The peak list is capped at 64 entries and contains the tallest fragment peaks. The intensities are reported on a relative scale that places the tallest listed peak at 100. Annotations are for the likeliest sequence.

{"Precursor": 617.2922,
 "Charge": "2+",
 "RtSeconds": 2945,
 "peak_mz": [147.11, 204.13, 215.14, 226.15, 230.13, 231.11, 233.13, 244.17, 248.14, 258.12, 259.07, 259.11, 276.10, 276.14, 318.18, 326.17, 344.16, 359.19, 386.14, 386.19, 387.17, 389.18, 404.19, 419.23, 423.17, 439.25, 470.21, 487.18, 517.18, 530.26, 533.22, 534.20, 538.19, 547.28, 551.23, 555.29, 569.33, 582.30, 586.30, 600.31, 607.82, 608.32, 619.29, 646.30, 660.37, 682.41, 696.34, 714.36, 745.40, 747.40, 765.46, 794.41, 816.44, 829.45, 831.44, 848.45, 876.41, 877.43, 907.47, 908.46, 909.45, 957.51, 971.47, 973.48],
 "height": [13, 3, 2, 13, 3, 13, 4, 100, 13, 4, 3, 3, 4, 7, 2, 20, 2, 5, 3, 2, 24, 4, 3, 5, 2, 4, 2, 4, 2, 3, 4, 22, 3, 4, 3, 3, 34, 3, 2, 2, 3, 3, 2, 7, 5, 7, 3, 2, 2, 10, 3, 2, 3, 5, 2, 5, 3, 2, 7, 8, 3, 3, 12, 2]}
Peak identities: 147.11 = y1 | 204.13 = y2 | 318.18 = y3 | 386.14 = b3 | 419.23 = y4 | 487.18 = b4 | 530.26 = y5-NH3 | 547.28 = y5 | 660.37 = y6 | 747.40 = y7 | 848.45 = y8
Interpretation: C(pyrocam)ELTSLQTNGK (about even, 40%); anything else (about even, 60%)
Neutral mass: 1232.570 Da

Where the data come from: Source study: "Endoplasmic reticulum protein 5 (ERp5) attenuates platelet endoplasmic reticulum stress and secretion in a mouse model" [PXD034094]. The analysed material came from Mus musculus. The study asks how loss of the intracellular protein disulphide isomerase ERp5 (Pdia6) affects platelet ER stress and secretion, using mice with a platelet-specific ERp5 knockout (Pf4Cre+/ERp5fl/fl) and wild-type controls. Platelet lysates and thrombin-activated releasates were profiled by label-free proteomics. Protease for the digest: trypsin. Instrument: Q Exactive HF (fragmentation by HCD).